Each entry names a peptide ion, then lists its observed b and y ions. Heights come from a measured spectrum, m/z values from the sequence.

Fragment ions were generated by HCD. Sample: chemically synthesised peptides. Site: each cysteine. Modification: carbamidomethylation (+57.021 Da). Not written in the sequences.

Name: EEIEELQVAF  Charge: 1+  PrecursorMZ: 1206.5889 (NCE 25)
166.086 20 y1
237.123 40 y2
259.092 240 b2
336.192 30 y3
372.177 490 b3
464.250 160 y4
501.219 330 b4
577.334 70 y5
630.262 789 b5
706.377 20 y6
743.346 779 b6
871.404 839 b7
970.473 999 b8
1041.510 300 b9

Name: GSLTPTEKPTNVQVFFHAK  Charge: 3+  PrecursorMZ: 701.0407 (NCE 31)
145.061 51 b2
147.113 230 y1
218.150 90 y2
258.145 205 b3
355.209 243 y3
359.193 512 b4
456.245 371 b5
502.277 90 y4
644.346 77 y11²⁺
649.346 243 y5
708.393 192 y12²⁺
748.414 307 y6
823.438 90 y14²⁺
871.965 999 y15²⁺
876.473 179 y7
922.489 230 y16²⁺
1287.684 551 y11

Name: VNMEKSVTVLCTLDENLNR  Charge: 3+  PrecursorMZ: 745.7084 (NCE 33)
175.119 250 y1
214.119 250 b2
289.162 190 y2
345.159 40 b3
402.246 50 y3
474.202 40 b4
516.289 240 y4
602.297 70 b5
645.331 519 y5
689.329 50 b6
760.358 999 y6
788.397 50 b7
873.442 509 y7
889.445 220 b8
974.490 649 y8
988.513 290 b9
1134.521 470 y9
1247.605 140 y10

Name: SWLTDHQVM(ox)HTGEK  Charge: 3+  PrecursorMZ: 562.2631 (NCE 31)
147.113 30 y1
274.119 460 b2
333.177 50 y3
387.203 20 b3
434.225 60 y4
541.756 170 y9²⁺
571.283 60 y5
599.269 90 y10²⁺
649.793 390 y11²⁺
706.335 999 y12²⁺
718.319 50 y6
769.838 20 b13²⁺
799.375 50 y13²⁺
817.387 60 y7
945.446 50 y8